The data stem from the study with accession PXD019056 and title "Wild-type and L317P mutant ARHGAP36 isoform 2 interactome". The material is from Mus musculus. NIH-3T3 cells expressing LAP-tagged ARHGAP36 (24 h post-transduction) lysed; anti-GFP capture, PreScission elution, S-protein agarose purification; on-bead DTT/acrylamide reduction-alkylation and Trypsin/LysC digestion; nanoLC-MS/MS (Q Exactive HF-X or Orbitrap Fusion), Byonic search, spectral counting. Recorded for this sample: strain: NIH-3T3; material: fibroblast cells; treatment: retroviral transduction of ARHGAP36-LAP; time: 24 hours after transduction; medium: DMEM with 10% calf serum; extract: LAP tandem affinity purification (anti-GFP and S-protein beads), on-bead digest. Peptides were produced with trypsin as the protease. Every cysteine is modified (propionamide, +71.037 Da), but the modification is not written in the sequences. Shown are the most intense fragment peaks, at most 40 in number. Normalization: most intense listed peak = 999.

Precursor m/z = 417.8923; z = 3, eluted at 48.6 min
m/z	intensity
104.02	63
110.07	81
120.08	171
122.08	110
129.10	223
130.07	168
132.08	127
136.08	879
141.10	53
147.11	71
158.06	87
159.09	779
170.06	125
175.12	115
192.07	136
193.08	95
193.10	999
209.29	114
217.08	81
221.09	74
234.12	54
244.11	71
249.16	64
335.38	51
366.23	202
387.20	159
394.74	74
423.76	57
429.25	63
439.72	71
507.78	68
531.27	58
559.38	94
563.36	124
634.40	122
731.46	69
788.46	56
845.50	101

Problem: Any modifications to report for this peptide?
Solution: No.

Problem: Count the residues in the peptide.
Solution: Its length is 11 residues.

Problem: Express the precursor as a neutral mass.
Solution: Evaluating 3 × (m/z − 1.00728) gives 1250.655 Da.

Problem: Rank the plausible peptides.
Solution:
1. GYWGGPAFLRK	0.99

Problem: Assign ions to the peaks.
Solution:
immonium F 120.08
y1-H2O 129.10
immonium Y 136.08
y1 147.11
immonium W 159.09
a2 193.10
b2 221.09
int(WG) 244.11
y6^2 366.23
y7^2 394.74
y9-NH3^2 507.78
y4 563.36
y5 634.40
y6 731.46
y8 845.50

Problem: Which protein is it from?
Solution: Sulfide:quinone oxidoreductase, mitochondrial (Sqor, Q9R112), residues 433 to 443.

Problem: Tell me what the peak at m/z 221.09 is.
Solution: m/z 221.09 corresponds to b2, i.e. the first 2 residues (GY), charge 1+.